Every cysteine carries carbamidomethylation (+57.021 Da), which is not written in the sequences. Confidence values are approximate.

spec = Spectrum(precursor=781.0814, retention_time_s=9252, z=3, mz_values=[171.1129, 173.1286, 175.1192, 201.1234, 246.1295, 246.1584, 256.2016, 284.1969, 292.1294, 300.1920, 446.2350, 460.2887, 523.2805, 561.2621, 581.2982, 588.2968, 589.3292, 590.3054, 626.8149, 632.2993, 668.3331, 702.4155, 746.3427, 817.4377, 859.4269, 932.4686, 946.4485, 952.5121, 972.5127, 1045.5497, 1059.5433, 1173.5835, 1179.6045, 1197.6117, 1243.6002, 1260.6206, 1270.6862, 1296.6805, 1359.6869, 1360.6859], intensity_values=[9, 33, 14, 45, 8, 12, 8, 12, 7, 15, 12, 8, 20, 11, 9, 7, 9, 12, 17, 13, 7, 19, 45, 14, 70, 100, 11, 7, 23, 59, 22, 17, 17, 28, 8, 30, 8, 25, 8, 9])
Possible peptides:
#1 AVILTHSETSTGVIN(+0.98)DLETIAR: high, 99%
Molecular formula: C100H169N27O37
Matched intensity: 46%
Bonds covered: 12 of 21
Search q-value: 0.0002
Observed mass: 2340.222 Da
Order not shown by the fragments: A1-V2, L4-T9, S10-G12, T19-I20
Assigned peaks: b(2) (171.1129) | y(1) (175.1192) | y(2) (246.1584) | a(3) (256.2016) | b(3) (284.1969) | y(4) (460.2887) | y(9)^2 (523.2805) | y(5) (589.3292) | b(12)-H2O^2 (590.3054) | y(6) (702.4155) | y(7) (817.4377) | y(8) (932.4686) | b(9) (952.5121) | y(9) (1045.5497) | b(12)-H2O (1179.6045) | b(12) (1197.6117) | b(13) (1296.6805)

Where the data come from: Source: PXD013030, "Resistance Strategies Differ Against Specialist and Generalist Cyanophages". Sample conditions: organism: Synechococcus; treatment: cyanophage infection. The digest was prepared with trypsin. For these measurements the instrument was Q Exactive and fragmentation was done by HCD.